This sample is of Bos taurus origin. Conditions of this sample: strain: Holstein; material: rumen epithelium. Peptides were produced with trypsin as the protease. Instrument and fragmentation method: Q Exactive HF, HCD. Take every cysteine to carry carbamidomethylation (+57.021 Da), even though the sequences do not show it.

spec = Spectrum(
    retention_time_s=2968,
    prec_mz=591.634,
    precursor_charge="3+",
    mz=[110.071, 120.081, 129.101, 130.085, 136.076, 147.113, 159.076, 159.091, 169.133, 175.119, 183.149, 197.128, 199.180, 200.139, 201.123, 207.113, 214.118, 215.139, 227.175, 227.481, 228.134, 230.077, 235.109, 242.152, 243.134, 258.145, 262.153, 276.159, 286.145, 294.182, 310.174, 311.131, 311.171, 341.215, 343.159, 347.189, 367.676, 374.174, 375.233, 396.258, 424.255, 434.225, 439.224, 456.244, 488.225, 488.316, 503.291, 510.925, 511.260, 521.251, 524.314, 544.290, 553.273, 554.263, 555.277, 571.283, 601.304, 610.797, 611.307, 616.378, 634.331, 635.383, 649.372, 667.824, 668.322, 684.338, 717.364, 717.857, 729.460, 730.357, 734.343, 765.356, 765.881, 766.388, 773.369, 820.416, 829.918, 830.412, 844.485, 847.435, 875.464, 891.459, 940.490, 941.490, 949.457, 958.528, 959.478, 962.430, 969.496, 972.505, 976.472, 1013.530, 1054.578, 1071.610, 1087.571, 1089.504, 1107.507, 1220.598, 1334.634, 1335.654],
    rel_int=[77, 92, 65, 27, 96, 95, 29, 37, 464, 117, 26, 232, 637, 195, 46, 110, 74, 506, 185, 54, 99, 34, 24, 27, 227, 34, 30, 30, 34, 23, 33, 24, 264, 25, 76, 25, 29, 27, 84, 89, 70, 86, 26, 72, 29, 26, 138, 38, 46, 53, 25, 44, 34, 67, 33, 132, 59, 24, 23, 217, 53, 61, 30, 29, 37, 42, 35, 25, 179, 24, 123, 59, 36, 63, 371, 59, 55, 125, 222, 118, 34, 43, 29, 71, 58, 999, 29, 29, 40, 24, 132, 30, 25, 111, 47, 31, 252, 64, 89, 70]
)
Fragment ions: [(147.113, "y1"), (276.159, "y2"), (347.189, "y3"), (434.225, "y4"), (571.283, "y5"), (286.145, "y5^2+"), (734.343, "y6"), (367.676, "y6^2+"), (847.435, "y7"), (976.472, "y8"), (1107.507, "y9"), (554.263, "y9^2+"), (1220.598, "y10"), (610.797, "y10^2+"), (1334.634, "y11"), (667.824, "y11^2+"), (717.364, "y12^2+"), (765.881, "y13^2+"), (510.925, "y13^3+"), (830.412, "y14^2+"), (243.134, "b2"), (129.101, "y1-H2O"), (130.085, "y1-NH3"), (258.145, "y2-H2O"), (553.273, "y5-H2O"), (1089.504, "y9-H2O"), (215.139, "a2"), (311.171, "PVN internal"), (374.174, "IME internal"), (424.255, "PVNI internal"), (684.338, "PVNIME internal"), (110.071, "H immonium"), (136.076, "Y immonium"), (511.260, "y13^3+ 13C"), (668.322, "y11^2+ 13C"), (766.388, "y13^2+ 13C")]
Top hit: LEPVNIMELYHSAEK [high, 99%]
Mods: none
Calculated monoisotopic mass: 1771.8815 Da
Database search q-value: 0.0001
Observed mass: 1771.880 Da
Likely also present: SFEWLSQMR, charge 2, m/z 592.28; its peaks: y1 175.119, b2 235.109, y4 521.251, y5 634.331, y6 820.416, y7 949.457